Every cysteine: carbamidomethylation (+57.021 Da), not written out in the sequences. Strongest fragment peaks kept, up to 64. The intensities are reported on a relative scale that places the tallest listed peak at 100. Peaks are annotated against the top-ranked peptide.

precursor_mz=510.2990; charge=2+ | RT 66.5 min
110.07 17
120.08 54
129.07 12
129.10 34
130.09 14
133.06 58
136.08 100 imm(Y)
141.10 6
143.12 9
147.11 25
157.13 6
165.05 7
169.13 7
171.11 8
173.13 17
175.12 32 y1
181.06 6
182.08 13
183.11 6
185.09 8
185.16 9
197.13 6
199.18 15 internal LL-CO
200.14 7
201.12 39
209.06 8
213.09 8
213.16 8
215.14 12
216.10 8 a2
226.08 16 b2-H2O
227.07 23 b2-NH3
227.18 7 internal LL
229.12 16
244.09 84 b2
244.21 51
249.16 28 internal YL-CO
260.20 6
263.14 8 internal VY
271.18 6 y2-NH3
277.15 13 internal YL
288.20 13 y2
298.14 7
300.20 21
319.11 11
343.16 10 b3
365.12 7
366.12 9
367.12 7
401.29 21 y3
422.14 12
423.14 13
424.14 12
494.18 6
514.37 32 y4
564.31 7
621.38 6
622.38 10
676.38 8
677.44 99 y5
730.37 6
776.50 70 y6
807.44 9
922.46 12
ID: DQVYLLIR [firm]
Explained intensity: 48% | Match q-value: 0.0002 | Organism: Entamoeba histolytica | Order not fixed by the main ion series: D1-Q2

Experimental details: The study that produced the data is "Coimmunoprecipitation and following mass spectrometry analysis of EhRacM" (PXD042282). Organism(s): Entamoeba histolytica HM-1:IMSS. Conditions of this sample: strain: HM-1:IMSS; material: trophozoites; genotype: empty vector (pEhEx-HA mock); treatment: DSP crosslinking; medium: BIS medium; extract: anti-HA co-immunoprecipitation eluate. Peptides were produced with trypsin as the protease. Instrument | Orbitrap Fusion Lumos.